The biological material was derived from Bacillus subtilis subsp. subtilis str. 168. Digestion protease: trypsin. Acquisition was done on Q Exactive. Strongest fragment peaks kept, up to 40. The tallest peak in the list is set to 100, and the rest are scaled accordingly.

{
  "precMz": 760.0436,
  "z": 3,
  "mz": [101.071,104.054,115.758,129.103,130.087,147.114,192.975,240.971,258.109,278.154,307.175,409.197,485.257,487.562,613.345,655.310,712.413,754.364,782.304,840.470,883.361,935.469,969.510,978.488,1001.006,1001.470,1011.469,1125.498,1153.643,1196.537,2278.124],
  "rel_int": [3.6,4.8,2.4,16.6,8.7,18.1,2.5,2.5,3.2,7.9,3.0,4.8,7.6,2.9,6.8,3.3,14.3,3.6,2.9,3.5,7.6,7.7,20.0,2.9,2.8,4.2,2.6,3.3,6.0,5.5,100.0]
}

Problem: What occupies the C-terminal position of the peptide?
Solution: Lysine, K.

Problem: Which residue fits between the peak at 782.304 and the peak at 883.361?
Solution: It works out to 101.057, which fits threonine (T) (residue mass 101.048).

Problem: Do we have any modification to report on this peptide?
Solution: No, none to report.

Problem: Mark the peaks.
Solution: 147.114 y1; 278.154 y2; 409.197 y3; 782.304 y6; 883.361 y7; 1125.498 y9; 1196.537 y10; 655.310 y11++; 613.345 b6; 307.175 b6++; 712.413 b7; 840.470 b8; 969.510 b9; 485.257 b9++; 1153.643 b11; 935.469 b17++; 1001.006 b18++; 129.103 y1-H2O; 130.087 y1-NH3; 754.364 p-NH3+++; 2278.124 p; 258.109 internal-QE; 101.071 immonium Q; 104.054 immonium M

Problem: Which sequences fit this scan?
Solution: RAGINTVQELANKTEEDMMK, probability 99%